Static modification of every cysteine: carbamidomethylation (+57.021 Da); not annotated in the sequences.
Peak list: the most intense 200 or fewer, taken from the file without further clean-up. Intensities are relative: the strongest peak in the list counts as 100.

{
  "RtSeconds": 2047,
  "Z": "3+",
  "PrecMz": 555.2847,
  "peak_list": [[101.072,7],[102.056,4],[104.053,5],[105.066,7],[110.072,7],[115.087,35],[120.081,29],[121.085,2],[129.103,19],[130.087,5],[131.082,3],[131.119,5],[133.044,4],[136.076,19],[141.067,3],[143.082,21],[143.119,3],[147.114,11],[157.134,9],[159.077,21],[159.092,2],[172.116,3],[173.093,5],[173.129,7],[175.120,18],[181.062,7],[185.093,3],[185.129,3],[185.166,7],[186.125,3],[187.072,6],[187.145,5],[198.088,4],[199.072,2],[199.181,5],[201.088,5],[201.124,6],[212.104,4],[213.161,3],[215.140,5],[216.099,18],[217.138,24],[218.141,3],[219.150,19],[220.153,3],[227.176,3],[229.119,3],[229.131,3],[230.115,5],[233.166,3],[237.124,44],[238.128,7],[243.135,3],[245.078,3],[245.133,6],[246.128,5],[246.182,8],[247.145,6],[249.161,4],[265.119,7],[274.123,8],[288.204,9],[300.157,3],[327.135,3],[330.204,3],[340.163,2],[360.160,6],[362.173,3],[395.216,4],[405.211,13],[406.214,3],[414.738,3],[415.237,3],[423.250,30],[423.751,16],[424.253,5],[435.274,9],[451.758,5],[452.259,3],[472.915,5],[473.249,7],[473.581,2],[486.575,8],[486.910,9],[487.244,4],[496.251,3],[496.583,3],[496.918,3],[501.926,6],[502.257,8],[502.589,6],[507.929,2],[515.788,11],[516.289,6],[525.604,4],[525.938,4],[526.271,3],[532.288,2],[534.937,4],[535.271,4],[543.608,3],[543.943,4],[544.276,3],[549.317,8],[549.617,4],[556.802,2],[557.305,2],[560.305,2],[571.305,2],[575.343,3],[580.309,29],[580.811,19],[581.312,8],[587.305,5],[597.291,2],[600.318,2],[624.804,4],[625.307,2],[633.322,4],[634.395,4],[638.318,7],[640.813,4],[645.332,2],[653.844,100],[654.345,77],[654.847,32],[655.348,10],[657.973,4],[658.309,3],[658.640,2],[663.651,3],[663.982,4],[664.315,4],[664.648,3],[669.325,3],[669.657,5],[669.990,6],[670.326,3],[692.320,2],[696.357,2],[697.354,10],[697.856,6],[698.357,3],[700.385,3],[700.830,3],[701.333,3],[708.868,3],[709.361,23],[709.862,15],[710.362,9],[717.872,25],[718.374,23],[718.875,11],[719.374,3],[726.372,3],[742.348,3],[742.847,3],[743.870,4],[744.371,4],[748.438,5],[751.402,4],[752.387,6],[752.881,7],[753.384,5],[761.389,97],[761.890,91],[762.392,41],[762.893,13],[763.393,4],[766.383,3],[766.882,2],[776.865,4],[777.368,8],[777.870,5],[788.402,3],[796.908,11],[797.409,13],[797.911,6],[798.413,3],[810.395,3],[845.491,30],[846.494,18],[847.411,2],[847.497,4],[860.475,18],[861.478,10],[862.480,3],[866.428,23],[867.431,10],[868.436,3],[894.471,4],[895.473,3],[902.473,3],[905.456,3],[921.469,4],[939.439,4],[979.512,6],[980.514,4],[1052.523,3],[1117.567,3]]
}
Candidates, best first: {"AASQFEQLRLDTER": 0.99}
Chemical formula: C70H114N22O25; Calculated monoisotopic mass: 1662.8325 Da; Intensity explained: 52%; Bonds covered: 11 of 13; Stretches of unproven order: L10-D11, T12-E13
Assigned peaks:
| m/z | ion |
|---|---|
| 101.072 | Q immonium |
| 102.056 | E immonium |
| 115.087 | a2 |
| 120.081 | F immonium |
| 121.085 | F immonium isotope |
| 131.082 | AS-CO internal |
| 141.067 | AS-H2O internal |
| 143.082 | b2 |
| 159.077 | AS internal |
| 175.120 | y1 |
| 198.088 | SQ-H2O internal |
| 201.124 | LD-CO internal |
| 212.104 | b3-H2O |
| 216.099 | SQ internal |
| 229.119 | LD internal |
| 230.115 | b3 |
| 340.163 | b4-H2O |
| 395.216 | y6++ |
| 405.211 | y3 |
| 406.214 | y3 isotope |
| 451.758 | y7++ |
| 452.259 | y7++ isotope |
| 507.929 | y12+++ |
| 515.788 | y8++ |
| 516.289 | y8++ isotope |
| 549.617 | prec-NH3+++ |
| 571.305 | y9-H2O++ |
| 580.309 | y9++ |
| 580.811 | y9++ isotope |
| 581.312 | y9++ 2nd isotope |
| 633.322 | y5 |
| 645.332 | y10-NH3++ |
| 653.844 | y10++ |
| 654.345 | y10++ isotope |
| 654.847 | y10++ 2nd isotope |
| 655.348 | y10++ 3rd isotope |
| 708.868 | y11-H2O++ |
| 709.361 | y11-NH3++ |
| 709.862 | y11-NH3++ isotope |
| 710.362 | y11-NH3++ 2nd isotope |
| 717.872 | y11++ |
| 718.374 | y11++ isotope |
| 718.875 | y11++ 2nd isotope |
| 719.374 | y11++ 3rd isotope |
| 752.387 | y12-H2O++ |
| 752.881 | y12-NH3++ |
| 753.384 | y12-NH3++ isotope |
| 761.389 | y12++ |
| 761.890 | y12++ isotope |
| 762.392 | y12++ 2nd isotope |
| 762.893 | y12++ 3rd isotope |
| 788.402 | y13-NH3++ |
| 796.908 | y13++ |
| 797.409 | y13++ isotope |
| 797.911 | y13++ 2nd isotope |
| 798.413 | y13++ 3rd isotope |

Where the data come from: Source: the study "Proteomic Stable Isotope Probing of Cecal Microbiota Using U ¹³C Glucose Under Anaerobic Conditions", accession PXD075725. Sample details: organism: mouse cecal microbiota; treatment: 100% U-13C glucose labelling; medium: deoxygenated M9 medium with 0.3 g/L sodium thioglycolate; setting: anaerobic incubation. Digestion protease: trypsin. Setup: Orbitrap Fusion Lumos, HCD.